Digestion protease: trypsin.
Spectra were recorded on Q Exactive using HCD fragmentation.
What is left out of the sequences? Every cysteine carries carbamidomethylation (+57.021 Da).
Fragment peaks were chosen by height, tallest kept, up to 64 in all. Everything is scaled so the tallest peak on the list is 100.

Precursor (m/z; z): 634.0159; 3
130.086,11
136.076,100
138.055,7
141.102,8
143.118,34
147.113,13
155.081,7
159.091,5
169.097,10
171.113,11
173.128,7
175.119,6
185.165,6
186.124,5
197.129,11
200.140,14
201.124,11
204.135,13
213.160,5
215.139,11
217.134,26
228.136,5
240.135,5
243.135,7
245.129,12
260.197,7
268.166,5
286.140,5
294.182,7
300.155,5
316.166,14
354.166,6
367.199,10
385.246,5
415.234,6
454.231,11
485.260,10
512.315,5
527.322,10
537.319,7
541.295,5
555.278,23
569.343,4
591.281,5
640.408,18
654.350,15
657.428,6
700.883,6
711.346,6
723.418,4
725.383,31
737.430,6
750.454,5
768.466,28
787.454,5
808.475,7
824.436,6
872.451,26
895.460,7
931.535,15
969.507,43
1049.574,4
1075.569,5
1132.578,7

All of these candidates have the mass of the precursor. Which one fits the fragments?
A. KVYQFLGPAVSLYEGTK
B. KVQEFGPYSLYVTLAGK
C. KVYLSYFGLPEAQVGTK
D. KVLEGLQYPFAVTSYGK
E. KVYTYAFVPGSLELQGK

The answer is KVLEGLQYPFAVTSYGK, option D. How many b and y ions does each candidate match? 1 for A, 3 for B, 1 for C, 15 for D and 2 for E.

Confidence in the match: 99%
Marked peaks: 130.086 (y1-NH3), 136.076 (immonium Y), 143.118 (internal-GL-CO), 147.113 (y1), 171.113 (internal-GL), 173.128 (internal-VT-CO), 185.165 (internal-VL-CO), 186.124 (y2-H2O), 201.124 (internal-VT), 204.135 (y2), 213.160 (internal-VL), 215.139 (internal-LE-CO), 217.134 (internal-PF-CO), 243.135 (internal-LE), 245.129 (internal-PF), 300.155 (internal-LEG), 316.166 (internal-PFA), 367.199 (y3), 415.234 (internal-PFAV), 454.231 (y4), 485.260 (y9++), 527.322 (b5), 555.278 (y5), 640.408 (b6), 654.350 (y6), 725.383 (y7), 750.454 (b7-H2O), 768.466 (b7), 872.451 (y8), 931.535 (b8), 969.507 (y9), 1132.578 (y10)